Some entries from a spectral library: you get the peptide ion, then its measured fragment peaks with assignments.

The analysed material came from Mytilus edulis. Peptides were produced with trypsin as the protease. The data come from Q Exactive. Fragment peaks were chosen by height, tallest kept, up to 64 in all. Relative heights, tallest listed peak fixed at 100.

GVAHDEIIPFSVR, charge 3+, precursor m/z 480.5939
110.071,"11.48" [immonium H]
115.087,"1.38"
116.070,"1.39"
120.080,"3.83" [immonium F]
129.102,"3.80" [a2]
158.092,"4.03" [y1-NH3]
159.112,"4.50" [int(SV-CO)]
175.118,"14.94" [y1]
181.108,"3.12" [int(AH-CO)]
187.107,"3.64" [int(SV)]
197.164,"1.89"
209.103,"5.36" [int(AH)]
216.097,"2.27"
217.133,"13.68" [int(PF-CO)]
245.128,"6.49" [int(PF)]
253.092,"7.03" [int(HD)]
257.160,"2.95" [y2-NH3]
274.186,"2.17" [y2]
274.644,"2.00"
303.173,"18.36" [y5^2+]
314.149,"3.55" [int(PFS-H2O)]
316.164,"1.39"
324.129,"5.78" [int(AHD)]
332.159,"5.90" [int(PFS)]
337.198,"3.69" [a4]
339.165,"3.93"
344.191,"3.69" [y3-NH3]
347.678,"6.85"
361.218,"15.70" [y3]
364.124,"2.38" [int(HDE-H2O)]
365.192,"5.15" [b4]
382.135,"4.02" [int(HDE)]
403.233,"1.90"
410.130,"1.35"
413.217,"2.18"
425.177,"1.37"
453.171,"6.93" [int(AHDE)]
462.208,"1.57" [b5-H2O]
467.222,"1.71"
470.195,"1.44"
490.280,"1.66" [y4-H2O]
491.260,"2.79" [y4-NH3]
495.218,"3.09" [int(HDEI)]
508.286,"30.03" [y4]
538.265,"1.93"
548.285,"1.84"
552.237,"1.55"
566.256,"3.14"
581.266,"6.94" [a6]
587.329,"3.10" [y5-H2O]
588.313,"6.61" [y5-NH3]
591.249,"2.85" [b6-H2O]
593.304,"1.67"
605.338,"100.00" [y5]
609.260,"35.60" [b6]
623.275,"4.50"
630.403,"1.43"
677.325,"2.73"
694.349,"13.72" [a7]
704.334,"3.45" [b7-H2O]
718.427,"1.46" [y6]
722.344,"34.67" [b7]
743.483,"1.92"
835.430,"2.31" [b8]
ID confidence: secure

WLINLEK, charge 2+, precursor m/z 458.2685
70.065,"8.97"
72.081,"9.30"
74.061,"2.32"
84.044,"7.73" [immonium E-H2O]
84.081,"18.09" [immonium K-NH3]
86.097,"66.36" [immonium L/I]
102.055,"9.59" [immonium E]
110.071,"7.98"
118.064,"1.93"
120.081,"27.39"
125.496,"2.01"
129.102,"28.56" [y1-H2O]
130.065,"18.27"
130.086,"16.54" [y1-NH3]
132.080,"32.67"
136.075,"3.83"
143.117,"3.03"
144.080,"4.21"
147.112,"19.76" [y1]
159.091,"82.86" [immonium W]
160.074,"2.64"
170.046,"3.50"
170.060,"100.00"
177.102,"2.47"
187.086,"14.81"
187.144,"2.95"
198.127,"4.03"
199.180,"7.28" [int(LI-CO)]
200.142,"25.46"
215.139,"3.13"
225.159,"2.87"
226.707,"2.04"
227.153,"10.14"
227.174,"3.45" [int(LI)]
228.134,"34.38" [int(IN)]
240.134,"4.31"
255.128,"2.11"
255.149,"41.70"
258.144,"14.54" [y2-H2O]
272.175,"46.66" [a2]
276.155,"15.65" [y2]
283.144,"10.41"
298.140,"1.99"
300.168,"10.21" [b2]
340.146,"2.65"
341.218,"29.47" [int(LIN)]
357.176,"9.12" [int(NLE)]
380.343,"2.10"
389.195,"2.06"
389.239,"18.18" [y3]
396.225,"2.55"
426.307,"2.55"
449.753,"3.95" [precursor-NH3^2+]
454.298,"2.52" [int(LINL)]
470.257,"2.60" [int(INLE)]
486.255,"2.66" [y4-NH3]
503.280,"20.54" [y4]
510.272,"3.94" [b4-NH3]
616.364,"35.45" [y5]
729.447,"35.99" [y6]
757.415,"2.46"
889.200,"2.01"
905.413,"2.32"
944.271,"2.33"
ID confidence: secure

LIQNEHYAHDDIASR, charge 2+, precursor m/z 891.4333
129.943,"5.67"
134.251,"5.74"
145.172,"8.25"
175.118,"10.09" [y1]
184.205,"7.62"
192.370,"8.20"
199.180,"13.23" [a2]
333.187,"13.65" [y3]
427.395,"9.23"
446.270,"72.02" [y4]
492.185,"12.57"
556.440,"9.97"
561.297,"37.72" [y5]
593.277,"18.12"
676.318,"21.61" [y6]
735.376,"18.23" [b6]
769.833,"42.61" [y13-NH3^2+]
777.391,"11.37"
778.843,"14.81"
813.383,"43.23" [y7]
828.412,"43.63"
882.913,"18.77" [precursor-NH3^2+]
884.421,"100.00" [y8]
1047.478,"51.24" [y9]
1184.534,"19.63" [y10]
1428.597,"13.69"
ID confidence: secure